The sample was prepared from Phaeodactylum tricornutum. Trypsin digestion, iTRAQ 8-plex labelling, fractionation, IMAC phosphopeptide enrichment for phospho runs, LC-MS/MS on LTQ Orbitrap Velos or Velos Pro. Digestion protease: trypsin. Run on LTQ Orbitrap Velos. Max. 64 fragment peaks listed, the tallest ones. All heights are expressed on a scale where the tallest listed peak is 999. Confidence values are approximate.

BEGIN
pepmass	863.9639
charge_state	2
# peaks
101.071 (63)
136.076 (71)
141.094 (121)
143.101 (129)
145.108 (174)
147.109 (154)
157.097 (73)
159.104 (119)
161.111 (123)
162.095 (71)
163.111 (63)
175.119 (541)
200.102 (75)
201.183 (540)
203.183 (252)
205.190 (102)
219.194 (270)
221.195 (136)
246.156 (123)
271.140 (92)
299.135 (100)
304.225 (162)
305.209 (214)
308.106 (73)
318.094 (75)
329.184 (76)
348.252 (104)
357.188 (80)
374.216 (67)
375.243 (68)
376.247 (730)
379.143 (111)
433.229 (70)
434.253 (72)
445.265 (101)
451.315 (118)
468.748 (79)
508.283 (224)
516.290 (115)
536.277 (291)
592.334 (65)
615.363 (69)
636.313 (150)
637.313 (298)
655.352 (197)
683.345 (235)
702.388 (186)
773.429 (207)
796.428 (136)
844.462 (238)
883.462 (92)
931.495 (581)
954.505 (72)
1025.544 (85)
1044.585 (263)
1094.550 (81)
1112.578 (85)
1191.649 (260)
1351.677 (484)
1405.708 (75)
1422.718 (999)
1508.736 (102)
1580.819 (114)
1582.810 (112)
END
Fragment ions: 175.119 y1 +R, 246.156 y2 +A, 374.216 y3 +Q, 516.290 y5 +AA, 615.363 y6 +V, 702.388 y7 +S, 773.429 y8 +A, 844.462 y9 +A, 931.495 y10 +S, 1044.585 y11 +L, 1191.649 y12 +F, 1351.677 y13 +C(+57.02), 376.247 b1 +(+304.21)-A, 536.277 b2 +C(+57.02), 683.345 b3 +F, 796.428 b4 +L, 883.462 b5 +S, 954.505 b6 +A, 1025.544 b7 +A, 1112.578 b8 +S, 357.188 y3-NH3, 1094.550 b8-H2O, 348.252 a1, 508.283 a2, 655.352 a3, 200.102 int. AQ, 271.140 int. AAQ, 308.106 int. C(+57.02)F, 329.184 int. AASV, 101.071 imm Q
Interpretation: (+304.21)-AC(+57.02)FLSAASVAAQAR
Probability correct: 99%
Modifications: an iTRAQ 8-plex tag on the N-terminus and carbamidomethylation on C2; Mass error: -0.4 ppm; Share of listed intensity explained: 52%; Cleavages seen: 12 of 13; Protein: Uncharacterized protein (PTTT1_LOCUS40719, A0A8J9SDX5); Protein's organism: Phaeodactylum tricornutum; Neutral mass: 1725.913 Da; Order not fixed by the main ion series: none